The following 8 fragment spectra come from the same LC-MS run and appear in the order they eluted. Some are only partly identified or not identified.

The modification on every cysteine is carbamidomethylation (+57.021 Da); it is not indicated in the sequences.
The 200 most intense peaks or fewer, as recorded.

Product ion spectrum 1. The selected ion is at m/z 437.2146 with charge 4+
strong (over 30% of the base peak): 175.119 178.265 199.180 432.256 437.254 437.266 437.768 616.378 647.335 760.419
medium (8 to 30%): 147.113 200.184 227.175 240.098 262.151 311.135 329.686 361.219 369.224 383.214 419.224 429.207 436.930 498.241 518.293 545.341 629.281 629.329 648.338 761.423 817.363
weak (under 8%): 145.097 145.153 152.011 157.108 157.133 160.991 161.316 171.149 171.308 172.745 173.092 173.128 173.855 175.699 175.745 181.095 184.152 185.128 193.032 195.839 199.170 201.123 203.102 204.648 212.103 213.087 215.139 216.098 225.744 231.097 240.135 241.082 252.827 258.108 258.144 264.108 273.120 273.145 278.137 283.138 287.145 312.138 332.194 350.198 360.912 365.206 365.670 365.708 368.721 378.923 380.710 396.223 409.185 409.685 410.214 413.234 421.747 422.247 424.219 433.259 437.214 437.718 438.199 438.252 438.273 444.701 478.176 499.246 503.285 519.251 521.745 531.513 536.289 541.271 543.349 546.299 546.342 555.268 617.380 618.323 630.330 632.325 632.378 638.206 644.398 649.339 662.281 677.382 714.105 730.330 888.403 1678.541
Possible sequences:
1) HGSKYLATASTMDHAR (probable)
Modified residues: none
Monoisotopic mass: 1744.8315 Da
Share of listed intensity explained: 11%
Source protein: Myelin basic protein (MBP, A0A8I5NVH2)
Stretches of unproven order: H1-K4, L6-T8, H14-A15
Explained peaks: 157.11 (y1-H2O+) | 175.12 (y1+) | 264.11 (b3-H2O+) | 278.14 (b5-H2O++) | 287.15 (b5++) | 365.21 (y3-H2O+) | 365.67 (y6++) | 383.21 (y3+) | 409.19 (y7++) | 409.69 (y7++ isotope) | 410.21 (b4+) | 437.21 (parent++++) | 444.70 (y8++) | 498.24 (y4+) | 499.25 (y4+ isotope) | 521.75 (y10-H2O++) | 555.27 (b5-H2O+) | 629.28 (y5+) | 730.33 (y6+) | 817.36 (y7+) | 888.40 (y8+)
Probably co-isolated: IIEVSGQK (2+), giving 147.11 (y1+) | 227.18 (b2+) | 332.19 (y3+) | 419.22 (y4+) | 518.29 (y5+) | 647.34 (y6+) | 760.42 (y7+)

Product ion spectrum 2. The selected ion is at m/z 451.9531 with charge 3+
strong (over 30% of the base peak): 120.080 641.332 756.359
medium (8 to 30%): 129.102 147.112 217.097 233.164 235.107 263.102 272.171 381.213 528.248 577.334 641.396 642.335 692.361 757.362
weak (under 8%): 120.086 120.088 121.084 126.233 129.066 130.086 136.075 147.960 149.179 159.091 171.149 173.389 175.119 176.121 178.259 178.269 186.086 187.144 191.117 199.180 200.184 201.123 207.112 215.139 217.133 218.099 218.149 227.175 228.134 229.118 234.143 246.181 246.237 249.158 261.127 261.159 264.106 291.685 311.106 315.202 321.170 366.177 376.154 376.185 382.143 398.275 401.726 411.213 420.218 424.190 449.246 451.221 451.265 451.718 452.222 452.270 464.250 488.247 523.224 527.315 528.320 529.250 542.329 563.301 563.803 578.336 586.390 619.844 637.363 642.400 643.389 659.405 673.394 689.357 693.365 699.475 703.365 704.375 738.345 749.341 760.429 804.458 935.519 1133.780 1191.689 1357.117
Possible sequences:
1) KVVAEQLNLLVK (probable)
Modified residues: none
Monoisotopic mass: 1352.8391 Da
Share of listed intensity explained: 7%
Source protein: Mannose-6-phosphate isomerase (MPI, A0A096NMS2)
Stretches of unproven order: K1-A4, N8-L10
Explained peaks: 129.10 (y1-H2O+) | 130.09 (y1-NH3+) | 147.11 (y1+) | 246.18 (y2+) | 398.28 (b4+) | 527.32 (b5+) | 586.39 (y5+) | 637.36 (b6-H2O+) | 699.48 (y6+)

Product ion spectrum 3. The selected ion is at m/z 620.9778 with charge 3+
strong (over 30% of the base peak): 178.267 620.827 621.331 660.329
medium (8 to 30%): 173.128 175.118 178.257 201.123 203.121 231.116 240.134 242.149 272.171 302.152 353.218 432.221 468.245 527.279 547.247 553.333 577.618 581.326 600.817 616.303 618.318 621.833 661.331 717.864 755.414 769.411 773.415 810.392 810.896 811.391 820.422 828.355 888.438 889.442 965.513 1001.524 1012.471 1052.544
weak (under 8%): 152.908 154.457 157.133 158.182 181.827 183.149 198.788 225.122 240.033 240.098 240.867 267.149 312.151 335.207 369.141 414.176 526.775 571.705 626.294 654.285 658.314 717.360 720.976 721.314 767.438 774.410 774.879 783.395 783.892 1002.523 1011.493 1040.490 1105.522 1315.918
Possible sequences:
1) IQADAYFSPIHSQLDR (probable)
Modified residues: none
Monoisotopic mass: 1859.9166 Da
Share of listed intensity explained: 15%
Source protein: Adenylosuccinate lyase (TNRC6B, A0A2I3MBW4)
Stretches of unproven order: I1-Q2, A5-F7, P9-H11, S12-D15
Explained peaks: 175.12 (y1+) | 225.12 (b2-NH3+) | 242.15 (b2+) | 526.78 (y9++) | 618.32 (y5+) | 717.36 (y12++) | 717.86 (y12++ isotope) | 774.88 (y13++) | 810.39 (y14++) | 810.90 (y14++ isotope) | 811.39 (y14++ 2nd isotope) | 965.51 (y8+) | 1052.54 (y9+)

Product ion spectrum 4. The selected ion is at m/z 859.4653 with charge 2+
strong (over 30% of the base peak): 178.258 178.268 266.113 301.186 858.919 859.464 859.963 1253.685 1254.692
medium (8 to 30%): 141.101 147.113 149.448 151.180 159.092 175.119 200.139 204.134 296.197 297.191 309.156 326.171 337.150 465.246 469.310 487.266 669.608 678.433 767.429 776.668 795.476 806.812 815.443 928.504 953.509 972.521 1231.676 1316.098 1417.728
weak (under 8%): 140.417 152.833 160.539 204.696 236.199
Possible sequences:
1) [Gln->pyro-Glu]-QGPAKPEVLSIQWPGK (confident)
Modified residues: cyclisation to pyroglutamate on the N-terminus
Monoisotopic mass: 1716.9199 Da
Share of listed intensity explained: 58%
Source protein: N-terminal EF-hand calcium-binding protein 1 (NECAB1, A0A096N1L9)
Stretches of unproven order: Q1-P3, P6-L9, S10-Q12
Explained peaks: 147.11 (y1+) | 159.09 (imm. W) | 200.14 (AK internal) | 204.13 (y2+) | 266.11 (b3+) | 297.19 (PAK internal) | 301.19 (y3+) | 309.16 (a4+) | 326.17 (PEV internal) | 337.15 (b4+) | 465.25 (b5+) | 487.27 (y4+) | 815.44 (y7+) | 859.46 (parent++) | 859.96 (parent++ isotope) | 972.52 (b10-H2O+) | 1231.68 (b12+) | 1253.69 (y11+) | 1254.69 (y11+ isotope)

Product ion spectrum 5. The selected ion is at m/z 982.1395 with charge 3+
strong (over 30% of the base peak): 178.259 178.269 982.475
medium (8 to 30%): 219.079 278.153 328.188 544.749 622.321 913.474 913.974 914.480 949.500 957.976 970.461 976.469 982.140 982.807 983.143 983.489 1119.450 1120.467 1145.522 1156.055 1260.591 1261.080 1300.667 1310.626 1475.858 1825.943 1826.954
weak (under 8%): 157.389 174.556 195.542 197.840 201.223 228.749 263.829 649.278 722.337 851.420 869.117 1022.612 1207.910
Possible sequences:
1) DMQGTEEEKAPPALFGHTLVASLEDMK (possible)
Explained peaks: 219.08 (a2+) | 278.15 (y2+) | 622.32 (y11++) | 722.34 (y6+) | 913.47 (y17++) | 913.97 (y17++ isotope) | 914.48 (y17++ 2nd isotope) | 970.46 (b18++) | 976.47 (parent-NH3+++) | 982.14 (parent+++) | 1119.45 (b10+) | 1300.67 (y12+) | 1825.94 (y17+) | 1826.95 (y17+ isotope)

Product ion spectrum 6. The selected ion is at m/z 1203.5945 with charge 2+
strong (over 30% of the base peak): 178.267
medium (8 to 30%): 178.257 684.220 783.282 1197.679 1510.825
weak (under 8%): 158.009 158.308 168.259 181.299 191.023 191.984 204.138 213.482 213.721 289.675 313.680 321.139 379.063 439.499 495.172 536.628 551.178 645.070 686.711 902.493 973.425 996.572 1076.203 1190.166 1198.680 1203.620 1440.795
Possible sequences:
1) [Acetyl]-M[Oxidation]ESYDVIANQPVVIDNGSGVIK (possible)
Explained peaks: 551.18 (b4-H2O+) | 684.22 (b5+) | 783.28 (b6+) | 902.49 (y9+) | 1197.68 (y12+) | 1198.68 (y12+ isotope) | 1510.83 (y15+)

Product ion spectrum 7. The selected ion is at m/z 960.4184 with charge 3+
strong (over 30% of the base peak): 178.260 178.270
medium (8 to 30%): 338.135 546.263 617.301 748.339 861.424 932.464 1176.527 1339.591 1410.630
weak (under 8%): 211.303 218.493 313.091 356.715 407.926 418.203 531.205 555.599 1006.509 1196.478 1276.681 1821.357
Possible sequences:
1) [Gln->pyro-Glu]-QEPLGSDSEGVNCLAYDEAIMAQQDR (probable)
Modified residues: cyclisation to pyroglutamate on the N-terminus
Monoisotopic mass: 2878.2386 Da
Share of listed intensity explained: 30%
Source protein: Ubiquitin thioesterase (OTUB1, A0A2I3M9H8)
Stretches of unproven order: Q1-P3, L4-L14, D17-E18, Q24-R26
Explained peaks: 338.14 (b3+) | 418.20 (y3+) | 546.26 (y4+) | 617.30 (y5+) | 748.34 (y6+) | 861.42 (y7+) | 932.46 (y8+) | 1176.53 (y10+) | 1339.59 (y11+) | 1410.63 (y12+)

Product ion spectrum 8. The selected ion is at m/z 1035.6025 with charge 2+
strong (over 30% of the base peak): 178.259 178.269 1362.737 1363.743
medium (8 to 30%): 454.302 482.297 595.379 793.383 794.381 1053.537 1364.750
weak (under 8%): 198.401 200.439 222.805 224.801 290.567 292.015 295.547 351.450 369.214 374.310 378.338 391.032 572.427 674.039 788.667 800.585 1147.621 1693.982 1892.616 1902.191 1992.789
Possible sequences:
1) ILPLTGIPVLFLPGNAGSYK (possible)
Explained peaks: 595.38 (b6+) | 793.38 (y8+) | 794.38 (y8+ isotope) | 1053.54 (y10+) | 1362.74 (y13+) | 1363.74 (y13+ isotope) | 1364.75 (y13+ 2nd isotope)

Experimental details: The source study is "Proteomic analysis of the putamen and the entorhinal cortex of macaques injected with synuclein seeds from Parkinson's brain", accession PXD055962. Conditions of this sample: organism: Papio (baboon). Enzyme: trypsin. For these measurements the instrument was Orbitrap Fusion Lumos and fragmentation was done by HCD.